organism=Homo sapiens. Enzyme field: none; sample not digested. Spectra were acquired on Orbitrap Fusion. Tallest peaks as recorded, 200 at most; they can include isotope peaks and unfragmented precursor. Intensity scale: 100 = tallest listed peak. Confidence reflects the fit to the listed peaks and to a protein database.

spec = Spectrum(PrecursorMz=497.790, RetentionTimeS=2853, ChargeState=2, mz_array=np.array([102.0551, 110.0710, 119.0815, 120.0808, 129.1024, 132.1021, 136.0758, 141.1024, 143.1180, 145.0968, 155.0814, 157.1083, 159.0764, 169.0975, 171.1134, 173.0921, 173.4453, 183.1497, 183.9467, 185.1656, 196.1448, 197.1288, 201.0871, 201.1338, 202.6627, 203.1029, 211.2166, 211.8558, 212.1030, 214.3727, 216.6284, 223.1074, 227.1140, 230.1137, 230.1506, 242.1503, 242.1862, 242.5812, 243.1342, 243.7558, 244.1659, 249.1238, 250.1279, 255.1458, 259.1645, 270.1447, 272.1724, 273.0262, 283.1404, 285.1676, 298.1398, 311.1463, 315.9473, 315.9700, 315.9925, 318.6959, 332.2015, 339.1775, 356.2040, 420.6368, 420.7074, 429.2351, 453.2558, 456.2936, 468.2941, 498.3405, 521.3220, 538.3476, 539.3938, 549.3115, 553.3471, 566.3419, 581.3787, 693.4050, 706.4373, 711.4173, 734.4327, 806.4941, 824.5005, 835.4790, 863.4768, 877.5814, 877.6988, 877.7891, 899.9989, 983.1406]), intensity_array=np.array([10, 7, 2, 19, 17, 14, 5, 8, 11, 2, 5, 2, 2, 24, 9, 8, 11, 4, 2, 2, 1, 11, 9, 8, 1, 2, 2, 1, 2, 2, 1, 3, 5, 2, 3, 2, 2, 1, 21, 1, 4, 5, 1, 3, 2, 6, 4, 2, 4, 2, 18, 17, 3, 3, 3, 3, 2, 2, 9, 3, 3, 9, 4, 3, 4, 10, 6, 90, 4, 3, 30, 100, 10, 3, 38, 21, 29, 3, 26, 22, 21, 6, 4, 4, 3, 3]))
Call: RQAPIPAEL
Certainty: firm
Modified residues: none
Chemical formula: C44H75N13O13
Theoretical neutral mass: 993.5607 Da
Share of listed intensity explained: 49%
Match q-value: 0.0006
Source protein: Chloride intracellular channel protein 3 (CLIC3, O95833)
Location: 191-199
Protein's organism: Homo sapiens
Residues whose order the peaks leave open: R1-Q2
Peaks accounted for:
  566.3419 b5
  538.3476 a5
  706.4373 a7
  734.4327 b7
  835.4790 a8
  863.4768 b8
  243.1342 y2-18
  298.1398 int. PAE
  132.1021 y1
  102.0551 E immonium
  429.2351 y4
  356.2040 b3
  453.2558 b4
  549.3115 b5-17
  339.1775 b3-17
  332.2015 b6^2+
  285.1676 b2